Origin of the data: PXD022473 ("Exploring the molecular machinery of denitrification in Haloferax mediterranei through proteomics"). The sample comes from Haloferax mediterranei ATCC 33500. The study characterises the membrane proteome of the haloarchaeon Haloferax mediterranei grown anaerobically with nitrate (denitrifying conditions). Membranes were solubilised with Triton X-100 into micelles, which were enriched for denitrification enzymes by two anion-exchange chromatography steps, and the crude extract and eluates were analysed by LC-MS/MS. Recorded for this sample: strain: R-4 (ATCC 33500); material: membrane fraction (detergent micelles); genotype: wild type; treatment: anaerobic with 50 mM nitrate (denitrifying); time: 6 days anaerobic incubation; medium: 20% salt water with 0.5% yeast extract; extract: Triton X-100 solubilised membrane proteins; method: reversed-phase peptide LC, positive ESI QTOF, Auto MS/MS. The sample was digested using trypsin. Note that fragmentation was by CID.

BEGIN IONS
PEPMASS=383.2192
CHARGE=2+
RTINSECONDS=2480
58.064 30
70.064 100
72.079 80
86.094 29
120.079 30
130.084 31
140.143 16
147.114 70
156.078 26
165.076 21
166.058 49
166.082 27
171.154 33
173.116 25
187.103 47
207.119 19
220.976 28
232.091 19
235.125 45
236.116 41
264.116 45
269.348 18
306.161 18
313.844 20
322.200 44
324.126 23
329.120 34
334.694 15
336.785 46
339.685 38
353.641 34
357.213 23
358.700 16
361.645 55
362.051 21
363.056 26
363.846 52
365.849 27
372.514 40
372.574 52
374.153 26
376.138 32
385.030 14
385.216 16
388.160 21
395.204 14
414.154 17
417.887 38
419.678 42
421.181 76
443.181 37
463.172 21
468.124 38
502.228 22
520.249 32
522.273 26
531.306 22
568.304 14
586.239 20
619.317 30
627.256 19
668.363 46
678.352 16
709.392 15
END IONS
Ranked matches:
  PHADVVK (98%)
Modifications: none; Formula: C34H56N10O10; Calculated monoisotopic mass: 764.4181 Da; Taxon: Haloferax mediterranei; Cleavage: one end was not made by the enzyme; Stretches of unproven order: none
Annotated peaks:
147.114: y1+
531.306: y5+
668.363: y6+
334.694: y6++
306.161: b3+
421.181: b4+
520.249: b5+
619.317: b6+
130.084: y1-NH3+
324.126: int HAD
70.064: imm. P
72.079: imm. V